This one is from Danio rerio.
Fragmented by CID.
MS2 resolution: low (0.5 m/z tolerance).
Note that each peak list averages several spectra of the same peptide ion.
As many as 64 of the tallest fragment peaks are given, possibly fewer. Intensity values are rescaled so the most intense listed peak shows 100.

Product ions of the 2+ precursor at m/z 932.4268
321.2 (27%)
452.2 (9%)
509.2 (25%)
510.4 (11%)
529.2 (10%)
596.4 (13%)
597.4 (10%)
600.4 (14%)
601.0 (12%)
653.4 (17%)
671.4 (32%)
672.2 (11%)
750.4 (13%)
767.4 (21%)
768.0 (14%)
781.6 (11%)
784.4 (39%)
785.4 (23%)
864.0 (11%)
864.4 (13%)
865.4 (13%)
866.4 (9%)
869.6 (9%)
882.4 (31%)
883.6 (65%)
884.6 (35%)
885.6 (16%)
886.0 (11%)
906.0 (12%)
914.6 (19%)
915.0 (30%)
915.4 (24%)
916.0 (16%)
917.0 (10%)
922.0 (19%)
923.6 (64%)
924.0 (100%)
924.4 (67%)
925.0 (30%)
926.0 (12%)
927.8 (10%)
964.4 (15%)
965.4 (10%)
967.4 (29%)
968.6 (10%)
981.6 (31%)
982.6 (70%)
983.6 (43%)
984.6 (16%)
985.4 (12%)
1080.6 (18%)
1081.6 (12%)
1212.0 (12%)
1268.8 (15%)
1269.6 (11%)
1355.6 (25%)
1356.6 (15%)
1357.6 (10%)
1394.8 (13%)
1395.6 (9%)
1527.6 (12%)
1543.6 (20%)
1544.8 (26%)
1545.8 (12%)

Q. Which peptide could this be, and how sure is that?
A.
* (ac)-DEEIAALVVDNGSGMCKA (high)

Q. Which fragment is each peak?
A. 982.6 b9, 924.4 precursor-NH3++, 883.6 b8, 923.6 precursor-H2O++, 983.6 b9 iso1, 784.4 b7, 884.6 b8 iso1, 671.4 b6, 882.4 y9, 981.6 y10, 321.2 y3, 1355.6 b13, 509.2 y5, 785.4 b7 iso1, 767.4 y8, 1543.6 b15, 1080.6 y11, 653.4 y7 or b6-H2O, 1356.6 b13 iso1, 964.4 y10-NH3 or b9-H2O, 1268.8 b12, 600.4 b5, 1394.8 b14-H2O, 596.4 y6, 750.4 y8-NH3, 864.4 y9-H2O, 1081.6 y11 iso1, 510.4 y5 iso1, 529.2 b4, 452.2 y4

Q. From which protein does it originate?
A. Actin, cytoplasmic 1 (actba, Q7ZVI7), residues 2 to 19.

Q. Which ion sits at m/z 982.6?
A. Peak at m/z 982.6, assigned b9: the first 9 residues (DEEIAALVV), charge 1+.

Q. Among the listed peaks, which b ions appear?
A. b4, b5, b6, b7, b8, b9, b12, b13 and b15.